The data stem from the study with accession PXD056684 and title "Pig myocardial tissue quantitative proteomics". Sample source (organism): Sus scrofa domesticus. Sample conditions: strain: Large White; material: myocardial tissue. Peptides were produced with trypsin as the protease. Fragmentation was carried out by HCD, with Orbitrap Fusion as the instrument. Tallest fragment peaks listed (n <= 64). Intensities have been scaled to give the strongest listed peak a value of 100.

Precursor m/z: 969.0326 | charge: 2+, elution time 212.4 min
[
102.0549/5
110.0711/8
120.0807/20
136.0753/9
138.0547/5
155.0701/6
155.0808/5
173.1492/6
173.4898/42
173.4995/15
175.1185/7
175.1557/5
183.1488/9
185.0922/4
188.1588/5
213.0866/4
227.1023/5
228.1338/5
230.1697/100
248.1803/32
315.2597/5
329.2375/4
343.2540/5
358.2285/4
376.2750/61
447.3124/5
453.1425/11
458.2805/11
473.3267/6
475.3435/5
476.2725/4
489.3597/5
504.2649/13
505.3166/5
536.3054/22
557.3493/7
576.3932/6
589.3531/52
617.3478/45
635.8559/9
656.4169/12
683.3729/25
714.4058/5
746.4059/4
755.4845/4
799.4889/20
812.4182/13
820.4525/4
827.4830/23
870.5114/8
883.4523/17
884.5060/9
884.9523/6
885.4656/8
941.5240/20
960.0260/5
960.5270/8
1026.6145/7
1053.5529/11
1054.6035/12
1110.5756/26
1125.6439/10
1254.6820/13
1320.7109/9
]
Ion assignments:
102.0549  imm E
120.0807  imm F
136.0753  imm Y
228.1338  int(IGG)
230.1697  whole tag
376.2750  y1
476.2725  a2
504.2649  b2
536.3054  y2
589.3531  a3
617.3478  b3
683.3729  y3
714.4058  b4
799.4889  a5
812.4182  y4
827.4830  b5
883.4523  y5
884.5060  b6
941.5240  b7
960.0260  precursor-H2O^2
960.5270  precursor-NH3^2
1026.6145  a8
1053.5529  y7
1054.6035  b8
1110.5756  y8
1125.6439  b9
1254.6820  b10
1320.7109  y10
ID: [+229.1629]-E[-18.0106]YLPIGGLAEFC[+57.0215]K[+229.1629] (90%)
Mods: a TMT 6/10/11-plex tag on the N-terminus, dehydration on E1, carbamidomethylation on C12 and a TMT 6/10/11-plex tag on K13; Precursor mass error: -1.4 ppm; Cleavages seen: 11 of 12; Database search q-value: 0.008; Precursor neutral mass: 1936.051 Da; Residues the ladder does not order: E1-Y2